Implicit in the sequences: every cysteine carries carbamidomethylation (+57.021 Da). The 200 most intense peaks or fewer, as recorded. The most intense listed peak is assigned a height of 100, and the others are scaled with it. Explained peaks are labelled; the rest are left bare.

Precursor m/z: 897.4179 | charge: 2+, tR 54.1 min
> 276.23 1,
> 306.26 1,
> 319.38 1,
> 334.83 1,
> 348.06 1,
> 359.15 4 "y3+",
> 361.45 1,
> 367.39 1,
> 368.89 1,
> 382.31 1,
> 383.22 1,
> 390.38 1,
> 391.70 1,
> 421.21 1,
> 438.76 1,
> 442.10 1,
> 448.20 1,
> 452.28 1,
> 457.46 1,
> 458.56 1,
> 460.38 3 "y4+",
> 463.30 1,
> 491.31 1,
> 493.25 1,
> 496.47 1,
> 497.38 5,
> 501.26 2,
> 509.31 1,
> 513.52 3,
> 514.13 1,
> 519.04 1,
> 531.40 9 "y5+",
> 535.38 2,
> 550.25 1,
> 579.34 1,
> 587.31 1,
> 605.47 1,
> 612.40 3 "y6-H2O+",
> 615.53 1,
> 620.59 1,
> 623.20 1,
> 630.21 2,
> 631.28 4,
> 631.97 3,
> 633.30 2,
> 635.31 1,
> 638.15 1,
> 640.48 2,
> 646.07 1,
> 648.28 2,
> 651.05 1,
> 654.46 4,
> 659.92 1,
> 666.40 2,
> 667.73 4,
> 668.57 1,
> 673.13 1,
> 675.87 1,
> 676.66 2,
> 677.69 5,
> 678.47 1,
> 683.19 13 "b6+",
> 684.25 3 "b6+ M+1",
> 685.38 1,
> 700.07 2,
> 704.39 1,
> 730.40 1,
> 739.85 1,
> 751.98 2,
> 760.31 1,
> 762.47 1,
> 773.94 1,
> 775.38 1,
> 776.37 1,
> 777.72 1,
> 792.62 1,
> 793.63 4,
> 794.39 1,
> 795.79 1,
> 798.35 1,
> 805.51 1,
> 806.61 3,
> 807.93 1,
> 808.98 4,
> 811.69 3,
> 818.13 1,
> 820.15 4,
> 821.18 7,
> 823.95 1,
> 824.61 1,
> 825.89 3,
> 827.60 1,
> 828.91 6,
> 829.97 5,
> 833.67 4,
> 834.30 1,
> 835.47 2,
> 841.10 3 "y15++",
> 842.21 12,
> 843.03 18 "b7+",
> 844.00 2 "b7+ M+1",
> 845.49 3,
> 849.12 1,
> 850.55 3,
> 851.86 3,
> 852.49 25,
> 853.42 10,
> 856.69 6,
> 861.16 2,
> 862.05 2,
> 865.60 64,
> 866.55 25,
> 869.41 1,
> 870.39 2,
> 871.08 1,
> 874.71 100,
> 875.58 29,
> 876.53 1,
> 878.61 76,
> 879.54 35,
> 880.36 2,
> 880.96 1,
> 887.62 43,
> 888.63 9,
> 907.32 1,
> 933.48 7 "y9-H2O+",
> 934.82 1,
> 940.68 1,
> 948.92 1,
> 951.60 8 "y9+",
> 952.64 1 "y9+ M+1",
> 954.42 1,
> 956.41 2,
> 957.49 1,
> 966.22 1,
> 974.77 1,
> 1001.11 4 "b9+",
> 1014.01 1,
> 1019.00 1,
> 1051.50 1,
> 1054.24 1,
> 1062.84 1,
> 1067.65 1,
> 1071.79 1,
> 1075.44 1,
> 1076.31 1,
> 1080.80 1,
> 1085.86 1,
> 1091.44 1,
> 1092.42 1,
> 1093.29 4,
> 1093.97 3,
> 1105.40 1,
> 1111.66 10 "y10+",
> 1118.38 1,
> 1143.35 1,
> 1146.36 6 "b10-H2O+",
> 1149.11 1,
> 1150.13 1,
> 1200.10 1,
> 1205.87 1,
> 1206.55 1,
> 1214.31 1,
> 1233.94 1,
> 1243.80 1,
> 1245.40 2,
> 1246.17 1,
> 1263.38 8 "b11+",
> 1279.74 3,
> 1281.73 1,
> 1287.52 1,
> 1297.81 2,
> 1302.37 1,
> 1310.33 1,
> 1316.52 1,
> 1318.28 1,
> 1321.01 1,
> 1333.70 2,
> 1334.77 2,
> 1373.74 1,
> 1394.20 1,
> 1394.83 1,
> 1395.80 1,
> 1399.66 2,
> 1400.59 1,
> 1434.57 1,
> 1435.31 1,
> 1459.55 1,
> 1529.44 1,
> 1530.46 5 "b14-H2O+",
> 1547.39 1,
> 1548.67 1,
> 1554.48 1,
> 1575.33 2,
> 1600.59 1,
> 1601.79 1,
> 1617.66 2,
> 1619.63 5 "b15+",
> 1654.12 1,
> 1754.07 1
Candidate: LN(-17.03)GNDWCGTYVATIAR
Confidence: very low
Not ruled out: LNGN(-17.03)DWCGTYVATIAR, very low
Positional isomers that this scan does not fully resolve.
Neutral mass: 1792.821 Da

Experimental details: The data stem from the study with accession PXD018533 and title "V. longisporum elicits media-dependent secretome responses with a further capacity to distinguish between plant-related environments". Sampled organism(s): Verticillium longisporum. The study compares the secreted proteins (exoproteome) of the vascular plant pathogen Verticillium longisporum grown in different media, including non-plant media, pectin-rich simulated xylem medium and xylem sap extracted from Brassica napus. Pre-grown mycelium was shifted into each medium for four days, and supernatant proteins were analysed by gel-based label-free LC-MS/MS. The sample: strain: Vl43; material: culture supernatant (exoproteome); medium: simulated xylem medium; time: 4 days in test medium after 4 days pre-culture. The sample was digested using trypsin. Precursors were fragmented using CID; instrument: LTQ Orbitrap Velos. Fragments were measured at unit resolution, so match them within 0.5 m/z.